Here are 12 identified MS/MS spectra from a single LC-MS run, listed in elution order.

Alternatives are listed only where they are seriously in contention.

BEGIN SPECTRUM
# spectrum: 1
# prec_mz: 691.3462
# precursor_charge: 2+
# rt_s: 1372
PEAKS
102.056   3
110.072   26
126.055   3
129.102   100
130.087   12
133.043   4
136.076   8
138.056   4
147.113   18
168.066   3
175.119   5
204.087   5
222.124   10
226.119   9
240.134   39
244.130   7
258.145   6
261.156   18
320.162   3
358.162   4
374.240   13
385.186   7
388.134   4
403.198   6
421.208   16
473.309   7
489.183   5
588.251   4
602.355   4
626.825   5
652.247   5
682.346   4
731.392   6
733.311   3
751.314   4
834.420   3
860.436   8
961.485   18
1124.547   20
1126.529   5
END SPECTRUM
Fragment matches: y(1) = 147.11, y(2) = 261.16, y(3) = 374.24, y(4) = 473.31, y(5) = 602.36, y(6) = 731.39, y(7) = 860.44, y(8) = 961.49, y(9) = 1124.55, y(10)^2+ = 626.83, b(2) = 258.15, b(3) = 421.21, y(1)-H2O = 129.10, y(1)-NH3 = 130.09, y(2)-NH3 = 244.13, b(2)-H2O = 240.13, b(3)-H2O = 403.20, a(1) = 102.06, precursor-H2O^2+ = 682.35, int(EEV) = 358.16, int(EEE) = 388.13, int(TEEE) = 489.18, immonium Y = 136.08
Proposed sequence: EKYTEEEVLNK, probability 99%

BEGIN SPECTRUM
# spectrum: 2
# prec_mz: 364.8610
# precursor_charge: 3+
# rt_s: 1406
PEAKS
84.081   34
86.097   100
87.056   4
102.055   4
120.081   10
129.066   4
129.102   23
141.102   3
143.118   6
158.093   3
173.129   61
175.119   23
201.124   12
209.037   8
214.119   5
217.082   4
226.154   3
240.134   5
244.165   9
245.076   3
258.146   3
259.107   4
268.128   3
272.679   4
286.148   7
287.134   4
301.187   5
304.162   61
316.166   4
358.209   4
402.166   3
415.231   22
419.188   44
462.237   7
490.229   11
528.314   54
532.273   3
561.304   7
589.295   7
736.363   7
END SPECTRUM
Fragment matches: y(1) = 175.12, y(2) = 304.16, y(3) = 419.19, y(4) = 532.27, y(5) = 589.30, y(6) = 736.36, b(5) = 561.30, y(1)-NH3 = 158.09, y(2)-H2O = 286.15, y(2)-NH3 = 287.13, y(3)-NH3 = 402.17, int(DE-CO) = 217.08, int(KE-H2O) = 240.13, int(DE) = 245.08, int(KE) = 258.15, int(KEFG) = 462.24, immonium K-NH3 = 84.08, immonium L/I = 86.10, immonium E = 102.06, immonium F = 120.08
Proposed sequence: VKEFGIDER, probability 98%

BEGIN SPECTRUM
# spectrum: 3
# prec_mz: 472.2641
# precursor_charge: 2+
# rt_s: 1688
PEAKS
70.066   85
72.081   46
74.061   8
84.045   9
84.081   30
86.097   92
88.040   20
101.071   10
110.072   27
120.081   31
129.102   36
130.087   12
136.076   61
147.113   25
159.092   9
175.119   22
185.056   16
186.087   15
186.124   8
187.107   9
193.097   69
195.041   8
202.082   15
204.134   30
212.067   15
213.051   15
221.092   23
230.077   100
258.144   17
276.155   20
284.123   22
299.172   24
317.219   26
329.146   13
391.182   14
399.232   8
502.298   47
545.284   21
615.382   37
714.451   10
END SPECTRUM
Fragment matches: y(1) = 147.11, y(2) = 204.13, y(3) = 317.22, y(5) = 502.30, y(6) = 615.38, y(7) = 714.45, b(2) = 230.08, b(3) = 329.15, y(1)-H2O = 129.10, y(1)-NH3 = 130.09, y(2)-H2O = 186.12, y(2)-NH3 = 187.11, b(2)-H2O = 212.07, b(2)-NH3 = 213.05, a(1) = 88.04, a(2) = 202.08, int(GQ) = 186.09, int(LGQ) = 299.17, immonium V = 72.08, immonium Q-NH3 = 84.05, immonium K-NH3 = 84.08, immonium L/I = 86.10, immonium Q = 101.07
Proposed sequence: DNVLGQIGK, probability 99%

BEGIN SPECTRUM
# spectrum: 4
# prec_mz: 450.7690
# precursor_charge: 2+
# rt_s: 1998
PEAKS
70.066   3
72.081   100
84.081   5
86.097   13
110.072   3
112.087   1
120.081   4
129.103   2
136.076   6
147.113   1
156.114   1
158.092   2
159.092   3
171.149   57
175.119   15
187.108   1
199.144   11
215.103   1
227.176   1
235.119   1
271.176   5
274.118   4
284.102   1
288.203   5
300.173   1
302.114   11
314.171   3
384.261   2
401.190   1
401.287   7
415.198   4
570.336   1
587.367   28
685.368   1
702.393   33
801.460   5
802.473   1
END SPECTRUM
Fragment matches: y(1) = 175.12, y(2) = 288.20, y(3) = 401.29, y(4) = 587.37, y(5) = 702.39, y(6) = 801.46, b(2) = 199.14, b(3) = 314.17, y(1)-NH3 = 158.09, y(2)-NH3 = 271.18, y(3)-NH3 = 384.26, y(4)-NH3 = 570.34, y(5)-NH3 = 685.37, a(2) = 171.15, int(VD-CO) = 187.11, int(VD) = 215.10, int(IL) = 227.18, int(DW-CO) = 274.12, int(WI) = 300.17, int(DW) = 302.11, int(DWI) = 415.20, immonium V = 72.08, immonium L/I = 86.10, immonium R-NH3 = 112.09, immonium W = 159.09
Proposed sequence: VVDWILR, probability 99%

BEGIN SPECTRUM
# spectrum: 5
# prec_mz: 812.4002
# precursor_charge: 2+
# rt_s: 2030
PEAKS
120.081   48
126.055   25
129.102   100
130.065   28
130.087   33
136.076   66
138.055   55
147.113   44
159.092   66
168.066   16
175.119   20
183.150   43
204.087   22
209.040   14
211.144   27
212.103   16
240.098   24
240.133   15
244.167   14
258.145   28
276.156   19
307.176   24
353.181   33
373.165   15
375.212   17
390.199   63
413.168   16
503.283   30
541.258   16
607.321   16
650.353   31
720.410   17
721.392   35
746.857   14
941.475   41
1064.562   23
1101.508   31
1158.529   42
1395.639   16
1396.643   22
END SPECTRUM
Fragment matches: y(1) = 175.12, y(5) = 607.32, y(6) = 720.41, y(9) = 1064.56, immonium F = 120.08
Proposed sequence: GC(+57.02)TLQC(+57.02)AILSPTFR, probability 90%

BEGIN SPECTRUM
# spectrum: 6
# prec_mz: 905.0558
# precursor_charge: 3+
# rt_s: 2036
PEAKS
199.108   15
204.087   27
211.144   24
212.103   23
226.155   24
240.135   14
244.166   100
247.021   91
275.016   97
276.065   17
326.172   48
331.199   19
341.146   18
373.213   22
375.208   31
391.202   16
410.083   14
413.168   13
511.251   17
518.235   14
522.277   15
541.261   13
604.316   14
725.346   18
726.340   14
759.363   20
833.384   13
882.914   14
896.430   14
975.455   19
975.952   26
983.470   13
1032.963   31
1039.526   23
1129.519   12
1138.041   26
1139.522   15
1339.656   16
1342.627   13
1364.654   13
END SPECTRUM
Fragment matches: y(2) = 244.17, y(5) = 604.32, y(9) = 1039.53, y(12)^2+ = 726.34, y(14)^2+ = 833.38, y(15)^2+ = 882.91, y(17)^2+ = 975.46, y(18)^2+ = 1032.96, y(20)^2+ = 1138.04, b(2) = 276.07, y(2)-H2O = 226.16, y(20)-NH3^2+ = 1129.52, int(PLD) = 326.17, int(PLDGQ) = 511.25, y(17)^2+ isotope = 975.95
Proposed sequence: DC(+57.02)YPLDGQVDVC(+57.02)HDHGQIC(+57.02)SLPK, probability 90%

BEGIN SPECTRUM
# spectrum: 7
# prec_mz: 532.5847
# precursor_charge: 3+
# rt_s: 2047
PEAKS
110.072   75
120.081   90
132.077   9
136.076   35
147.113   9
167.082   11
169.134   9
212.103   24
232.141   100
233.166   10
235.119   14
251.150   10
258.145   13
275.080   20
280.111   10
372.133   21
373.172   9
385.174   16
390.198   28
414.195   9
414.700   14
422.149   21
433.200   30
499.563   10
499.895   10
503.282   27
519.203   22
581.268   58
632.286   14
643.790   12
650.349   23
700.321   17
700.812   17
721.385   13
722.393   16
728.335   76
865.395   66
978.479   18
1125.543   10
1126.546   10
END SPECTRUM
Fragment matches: y(2) = 232.14, y(5) = 581.27, y(6) = 728.34, y(7) = 865.40, y(7)^2+ = 433.20, y(8) = 978.48, y(9) = 1125.54, y(11)^2+ = 700.32, y(12)^3+ = 499.56, a(2) = 169.13, int(PN) = 212.10, int(IH) = 251.15, int(NC(+57.02)) = 275.08, int(PNC(+57.02)) = 372.13, int(NC(+57.02)F) = 422.15, int(PNC(+57.02)F) = 519.20, int(PNC(+57.02)FI) = 632.29, immonium H = 110.07, immonium F = 120.08, y(12)^3+ isotope = 499.90, y(9) isotope = 1126.55
Proposed sequence: VPNC(+57.02)FIHFFSDGR, probability 99%

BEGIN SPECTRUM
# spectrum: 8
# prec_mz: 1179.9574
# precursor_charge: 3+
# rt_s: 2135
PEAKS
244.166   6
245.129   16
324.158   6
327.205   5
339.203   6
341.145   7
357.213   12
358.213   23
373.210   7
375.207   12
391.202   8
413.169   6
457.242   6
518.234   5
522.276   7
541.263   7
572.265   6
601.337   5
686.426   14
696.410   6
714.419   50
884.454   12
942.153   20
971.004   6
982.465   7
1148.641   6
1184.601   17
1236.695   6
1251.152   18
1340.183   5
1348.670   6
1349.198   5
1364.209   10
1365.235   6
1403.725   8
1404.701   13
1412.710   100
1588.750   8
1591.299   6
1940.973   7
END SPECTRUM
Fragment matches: y(3) = 457.24, y(4) = 572.27, y(7) = 884.45, y(15) = 1588.75, y(24)^2+ = 1251.15, y(26)^2+ = 1364.21, y(27)^2+ = 1412.71, y(30)^2+ = 1591.30, b(3) = 357.21, b(5) = 601.34, b(6) = 714.42, y(8)-NH3 = 982.47, y(27)-H2O^2+ = 1403.73, b(3)-H2O = 339.20, b(6)-H2O = 696.41, a(6) = 686.43, int(PF) = 245.13, int(PPE) = 324.16, int(PFI) = 358.21
Proposed sequence: KVEPFIPPEPSPIPRPPAPGPGPPSDLAQDFYK, probability 90%

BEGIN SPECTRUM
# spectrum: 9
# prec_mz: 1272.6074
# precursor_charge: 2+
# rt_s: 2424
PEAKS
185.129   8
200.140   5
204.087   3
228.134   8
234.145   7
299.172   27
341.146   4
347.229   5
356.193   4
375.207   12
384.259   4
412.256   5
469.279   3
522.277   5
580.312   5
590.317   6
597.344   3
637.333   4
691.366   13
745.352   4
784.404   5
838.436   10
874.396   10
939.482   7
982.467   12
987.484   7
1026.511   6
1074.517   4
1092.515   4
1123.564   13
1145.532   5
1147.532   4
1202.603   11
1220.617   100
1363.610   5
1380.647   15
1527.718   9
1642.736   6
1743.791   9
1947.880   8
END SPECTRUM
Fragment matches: y(2) = 234.15, y(3) = 347.23, y(5) = 590.32, y(6) = 691.37, y(7) = 838.44, y(8) = 939.48, y(9) = 1026.51, y(10) = 1123.56, y(11) = 1220.62, y(12) = 1380.65, y(13) = 1527.72, y(14) = 1642.74, y(15) = 1743.79, y(17) = 1947.88, b(2) = 185.13, b(3) = 299.17, b(4) = 412.26, b(5) = 469.28, y(11)-H2O = 1202.60, y(12)-NH3 = 1363.61, b(6)-NH3 = 580.31, b(7)-NH3 = 637.33, b(8)-NH3 = 784.40, a(4) = 384.26, int(LN-CO) = 200.14, int(LN) = 228.13, int(LGQG) = 356.19
Proposed sequence: ALNLGQGFTDFC(+57.02)PPSTFTNELSK, probability 99%

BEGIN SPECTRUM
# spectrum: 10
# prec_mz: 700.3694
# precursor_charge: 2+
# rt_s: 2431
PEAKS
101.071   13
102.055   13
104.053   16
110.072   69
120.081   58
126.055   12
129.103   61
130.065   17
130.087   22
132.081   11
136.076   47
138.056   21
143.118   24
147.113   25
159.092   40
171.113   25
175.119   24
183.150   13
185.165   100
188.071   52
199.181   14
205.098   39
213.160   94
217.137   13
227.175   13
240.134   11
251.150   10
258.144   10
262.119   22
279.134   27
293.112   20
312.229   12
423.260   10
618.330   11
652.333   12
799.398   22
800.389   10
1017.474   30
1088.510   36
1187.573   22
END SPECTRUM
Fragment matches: y(1) = 147.11, y(3) = 423.26, y(5) = 652.33, y(6) = 799.40, y(8) = 1017.47, y(9) = 1088.51, y(10) = 1187.57, b(2) = 213.16, b(3) = 312.23, y(1)-H2O = 129.10, y(1)-NH3 = 130.09, a(2) = 185.17, int(VA-CO) = 143.12, int(VA) = 171.11, int(VAS-H2O) = 240.13, int(VAS) = 258.14, int(FN) = 262.12, immonium M = 104.05, immonium F = 120.08, immonium Y = 136.08
Proposed sequence: VLVASMFNDYLK, probability 99%

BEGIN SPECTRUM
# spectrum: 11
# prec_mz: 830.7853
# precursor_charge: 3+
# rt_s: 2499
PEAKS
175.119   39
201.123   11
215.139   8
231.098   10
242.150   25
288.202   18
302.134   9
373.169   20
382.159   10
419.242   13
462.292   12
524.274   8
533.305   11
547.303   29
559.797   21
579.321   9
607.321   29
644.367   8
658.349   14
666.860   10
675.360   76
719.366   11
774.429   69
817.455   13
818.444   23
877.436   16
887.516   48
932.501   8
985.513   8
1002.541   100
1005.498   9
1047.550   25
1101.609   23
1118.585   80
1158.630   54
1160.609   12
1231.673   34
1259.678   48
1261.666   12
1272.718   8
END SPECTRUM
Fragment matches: y(1) = 175.12, y(2) = 288.20, y(3) = 419.24, y(4) = 547.30, y(5) = 675.36, y(6) = 774.43, y(7) = 887.52, y(8) = 1002.54, y(9) = 1101.61, y(10) = 1158.63, y(11) = 1259.68, b(2) = 242.15, b(5) = 607.32, b(7) = 817.46, b(9) = 1047.55, b(9)^2+ = 524.27, b(10) = 1118.59, b(10)^2+ = 559.80, b(11) = 1231.67, b(12)^2+ = 666.86, y(8)-NH3 = 985.51, b(12)-NH3^2+ = 658.35, a(5) = 579.32, int(IT) = 215.14, int(TE) = 231.10, int(TEA) = 302.13, int(TGVD) = 373.17
Proposed sequence: LQVEHPITEAITGVDLVQQMIR, probability 99%

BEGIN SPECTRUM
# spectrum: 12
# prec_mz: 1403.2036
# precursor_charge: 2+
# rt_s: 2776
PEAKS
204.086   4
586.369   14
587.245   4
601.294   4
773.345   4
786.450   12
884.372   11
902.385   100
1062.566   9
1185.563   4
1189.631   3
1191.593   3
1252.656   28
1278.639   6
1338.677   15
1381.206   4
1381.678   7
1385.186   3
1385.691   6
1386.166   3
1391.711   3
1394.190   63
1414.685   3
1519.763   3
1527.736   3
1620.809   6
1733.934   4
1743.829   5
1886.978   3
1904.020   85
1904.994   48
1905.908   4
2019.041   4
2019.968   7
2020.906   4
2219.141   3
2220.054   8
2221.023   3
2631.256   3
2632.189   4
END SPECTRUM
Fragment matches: y(5) = 586.37, y(7) = 786.45, y(9) = 1062.57, y(10) = 1191.59, y(11) = 1278.64, y(12) = 1391.71, y(13) = 1519.76, y(14) = 1620.81, y(15) = 1733.93, y(17) = 1904.02, y(18) = 2019.04, y(20) = 2219.14, y(22)^2+ = 1252.66, y(24)^2+ = 1338.68, b(5) = 587.25, b(8) = 902.39, b(11) = 1185.56, b(13) = 1414.69, b(14) = 1527.74, b(16) = 1743.83, b(18) = 2019.97, b(20) = 2220.05, b(24) = 2631.26, y(17)-NH3 = 1886.98, b(8)-H2O = 884.37, precursor-H2O^2+ = 1394.19
Proposed sequence: EGDRESIDGLLTQLSEFEAEANLLR, probability 99%

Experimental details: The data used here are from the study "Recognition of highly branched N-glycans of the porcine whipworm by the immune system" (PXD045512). organism=Trichuris suis. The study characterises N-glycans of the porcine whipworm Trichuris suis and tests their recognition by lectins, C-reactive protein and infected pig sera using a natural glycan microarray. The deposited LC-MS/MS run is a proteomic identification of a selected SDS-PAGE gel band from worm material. Digestion enzyme: trypsin. MS used: Q Exactive.